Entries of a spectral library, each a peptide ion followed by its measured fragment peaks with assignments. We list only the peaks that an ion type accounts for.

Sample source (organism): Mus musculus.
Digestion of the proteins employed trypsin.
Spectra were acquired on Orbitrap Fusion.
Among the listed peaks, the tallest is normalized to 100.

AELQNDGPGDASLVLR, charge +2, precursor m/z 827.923
[173.093, 9.63] a2 | [175.119, 14.17] y1 | [201.087, 45.17] b2 | [242.150, 30.79] int. LQ | [243.108, 13.82] int. QN | [288.201, 19.89] y2
[387.275, 17.03] y3 | [587.386, 16.55] y5 | [658.435, 50.15] y6 | [773.450, 19.82] y7 | [927.531, 70.31] y9 | [984.553, 100.00] y10
[1099.574, 33.74] y11 | [1196.600, 12.99] y12-NH3 | [1213.612, 60.64] y12 | [1341.698, 10.60] y13
Conf.: 99%

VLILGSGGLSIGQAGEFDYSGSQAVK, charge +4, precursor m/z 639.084
[120.081, 38.33] imm. F | [129.065, 9.13] int. AG | [129.102, 10.78] y1-H2O | [130.087, 8.36] y1-NH3 | [136.076, 74.90] imm. Y | [147.113, 18.79] y1
[169.061, 9.49] int. GE-H2O | [173.129, 16.53] int. LS-CO | [185.165, 39.82] a2 | [186.087, 16.31] int. GQ | [187.071, 14.90] int. GE | [201.124, 13.31] int. LS
[213.160, 67.97] b2 | [227.174, 10.05] int. LI | [246.180, 15.98] y2 | [251.103, 16.50] int. YS | [258.108, 13.04] int. AGE | [263.103, 13.70] int. FD
[317.217, 10.53] y3 | [326.243, 30.54] b3 | [532.314, 10.93] y5 | [589.333, 66.16] y6 | [676.362, 100.00] y7 | [679.410, 10.60] b8-H2O
[697.428, 20.36] b8 | [839.430, 44.14] y8 | [879.526, 25.81] b10-H2O | [954.443, 38.21] y9 | [1101.516, 25.49] y10 | [1287.586, 22.89] y12
[1358.623, 13.15] y13
Conf.: 99%

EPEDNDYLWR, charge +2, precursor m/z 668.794
[136.075, 23.96] imm. Y | [175.119, 75.36] y1 | [199.106, 16.21] a2 | [209.092, 80.02] b2-H2O | [338.135, 29.26] b3-H2O | [344.174, 16.95] y2-NH3
[361.198, 100.00] y2 | [474.284, 61.51] y3 | [637.346, 73.00] y4 | [682.228, 29.36] b6-H2O | [752.367, 46.91] y5 | [866.416, 43.00] y6
[981.438, 49.21] y7 | [982.443, 58.91] y7 13C | [1110.502, 41.85] y8
Conf.: 99%

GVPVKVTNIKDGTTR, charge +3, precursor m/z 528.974
[129.102, 100.00] a2 | [175.120, 20.02] y1 | [434.235, 34.38] y4 | [476.945, 46.62] y13 3+ | [477.280, 48.57] y13 3+ 13C | [549.264, 51.51] y5
[552.808, 24.26] y10 2+ | [616.851, 72.29] y11 2+ | [677.354, 24.36] y6 | [714.915, 22.35] y13 2+ | [1005.517, 28.50] y9
Conf.: 99%